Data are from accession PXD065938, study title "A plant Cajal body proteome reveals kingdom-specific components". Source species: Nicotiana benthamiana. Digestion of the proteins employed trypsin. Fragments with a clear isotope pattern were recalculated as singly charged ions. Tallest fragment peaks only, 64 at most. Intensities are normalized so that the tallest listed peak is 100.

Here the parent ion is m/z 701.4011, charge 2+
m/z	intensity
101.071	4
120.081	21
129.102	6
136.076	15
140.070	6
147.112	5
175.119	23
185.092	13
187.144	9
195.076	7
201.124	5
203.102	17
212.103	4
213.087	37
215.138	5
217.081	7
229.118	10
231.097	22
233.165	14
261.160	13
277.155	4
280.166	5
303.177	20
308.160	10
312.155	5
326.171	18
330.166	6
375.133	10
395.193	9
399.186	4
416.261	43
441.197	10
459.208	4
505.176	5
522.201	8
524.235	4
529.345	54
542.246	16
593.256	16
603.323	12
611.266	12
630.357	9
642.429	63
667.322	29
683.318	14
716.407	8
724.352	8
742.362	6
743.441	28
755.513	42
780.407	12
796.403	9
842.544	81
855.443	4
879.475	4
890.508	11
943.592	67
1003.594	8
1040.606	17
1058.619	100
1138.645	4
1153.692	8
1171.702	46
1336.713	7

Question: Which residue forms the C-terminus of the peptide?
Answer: Residue: arginine (R).

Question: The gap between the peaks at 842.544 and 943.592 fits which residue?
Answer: Observed difference: 101.048. Matching residue: threonine (T). Residue mass: 101.048.

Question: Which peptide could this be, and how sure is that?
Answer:
1. ETLDTSLLLLQR (almost certain)

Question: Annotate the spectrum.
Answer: [(101.071, "Q immonium"), (175.119, "y1"), (187.144, "int. TL-CO"), (201.124, "int. SL"), (203.102, "a2"), (213.087, "b2-H2O"), (215.138, "int. TL"), (217.081, "int. DT"), (229.118, "int. LD"), (231.097, "b2"), (303.177, "y2"), (312.155, "int. TLD-H2O"), (326.171, "b3-H2O"), (330.166, "int. TLD"), (416.261, "y3"), (441.197, "b4-H2O"), (459.208, "b4"), (529.345, "y4"), (542.246, "b5-H2O"), (642.429, "y5"), (742.362, "b7-H2O"), (755.513, "y6"), (842.544, "y7"), (855.443, "b8-H2O"), (943.592, "y8"), (1040.606, "y9-H2O"), (1058.619, "y9"), (1153.692, "y10-H2O"), (1171.702, "y10")]

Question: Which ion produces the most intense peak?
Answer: The peak at m/z 1058.619 is y9: the last 9 residues (DTSLLLLQR), charge 1+.

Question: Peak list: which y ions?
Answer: y1, y2, y3, y4, y5, y6, y7, y8, y9 and y10.

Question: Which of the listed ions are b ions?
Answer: b2 and b4.